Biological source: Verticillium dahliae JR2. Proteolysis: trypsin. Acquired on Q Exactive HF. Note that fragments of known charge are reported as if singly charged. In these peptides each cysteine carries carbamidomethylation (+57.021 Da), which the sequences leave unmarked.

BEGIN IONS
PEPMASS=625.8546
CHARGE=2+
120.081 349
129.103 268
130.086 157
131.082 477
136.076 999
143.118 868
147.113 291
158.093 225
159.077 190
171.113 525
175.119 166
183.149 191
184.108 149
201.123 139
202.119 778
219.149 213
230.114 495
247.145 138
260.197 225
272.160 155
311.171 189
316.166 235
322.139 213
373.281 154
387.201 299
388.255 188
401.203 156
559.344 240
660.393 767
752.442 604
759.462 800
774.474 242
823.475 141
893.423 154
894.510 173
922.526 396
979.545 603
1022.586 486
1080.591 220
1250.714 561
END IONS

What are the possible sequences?
#1 GLTGYVTGEILK - 99%

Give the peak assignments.
Y immonium 136.076
a2 143.118
y7 759.462
y6 660.393
y9 979.545
b2 171.113
internal-TG-CO 131.082
y8 922.526
y1 147.113
y1-H2O 129.103
y5 559.344
y2 260.197
y10 1080.591
internal-TGY 322.139
internal-TG 159.077
b4-H2O 311.171
y1-NH3 130.086
internal-TGEI 401.203
b3 272.160
y3 373.281
internal-VT 201.123

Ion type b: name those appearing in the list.
b2 and b3.